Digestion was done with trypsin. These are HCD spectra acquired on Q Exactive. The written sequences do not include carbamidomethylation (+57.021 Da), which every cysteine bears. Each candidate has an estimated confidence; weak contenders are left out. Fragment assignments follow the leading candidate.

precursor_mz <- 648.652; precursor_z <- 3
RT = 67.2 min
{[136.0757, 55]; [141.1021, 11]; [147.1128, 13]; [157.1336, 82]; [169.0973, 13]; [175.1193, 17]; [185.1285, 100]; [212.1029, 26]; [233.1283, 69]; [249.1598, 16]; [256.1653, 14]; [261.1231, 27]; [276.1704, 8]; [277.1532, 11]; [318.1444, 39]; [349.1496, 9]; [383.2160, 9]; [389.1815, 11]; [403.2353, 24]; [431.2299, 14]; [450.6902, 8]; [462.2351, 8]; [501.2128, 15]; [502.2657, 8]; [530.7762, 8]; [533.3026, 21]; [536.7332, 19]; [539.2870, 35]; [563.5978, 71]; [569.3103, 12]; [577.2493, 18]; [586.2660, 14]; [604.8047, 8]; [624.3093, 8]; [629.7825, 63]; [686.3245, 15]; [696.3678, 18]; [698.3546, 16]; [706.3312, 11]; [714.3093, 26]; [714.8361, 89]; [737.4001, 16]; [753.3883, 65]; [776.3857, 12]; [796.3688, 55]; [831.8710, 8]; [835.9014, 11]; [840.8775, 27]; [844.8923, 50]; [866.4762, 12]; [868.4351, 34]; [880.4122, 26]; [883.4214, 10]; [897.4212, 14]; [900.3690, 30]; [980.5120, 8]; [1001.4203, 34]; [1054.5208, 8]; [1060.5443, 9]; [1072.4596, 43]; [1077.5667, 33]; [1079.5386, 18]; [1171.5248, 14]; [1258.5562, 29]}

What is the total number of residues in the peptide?
The peptide has 18 residues.

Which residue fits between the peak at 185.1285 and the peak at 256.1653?
Between the peaks lies a gap of 71.0368, matching alanine (A), for which the residue mass is 71.0371.

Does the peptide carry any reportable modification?
The answer is no.

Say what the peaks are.
175.12,y1+ +R
577.25,y4+ +CQN
714.31,y5+ +H
900.37,y7+ +GE
450.69,y7++
1001.42,y8+ +T
501.21,y8++
1072.46,y9+ +A
536.73,y9++
1171.52,y10+ +V
586.27,y10++
1258.56,y11+ +S
629.78,y11++
686.32,y12++ +I
714.84,y13++ +G
796.37,y14++ +Y
844.89,y15++ +P
563.60,y15+++
880.41,y16++ +A
185.13,b2+ +AL
256.17,b3+ +A
157.13,a2+
141.10,internal AP-CO
169.10,internal AP
233.13,internal PY-CO
261.12,internal PY
318.14,internal PYG
389.18,internal APYG
431.23,internal PYGI
136.08,imm Y

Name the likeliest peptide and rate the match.
ALAPYGISVATGEHCQNR
Estimated probability: 99%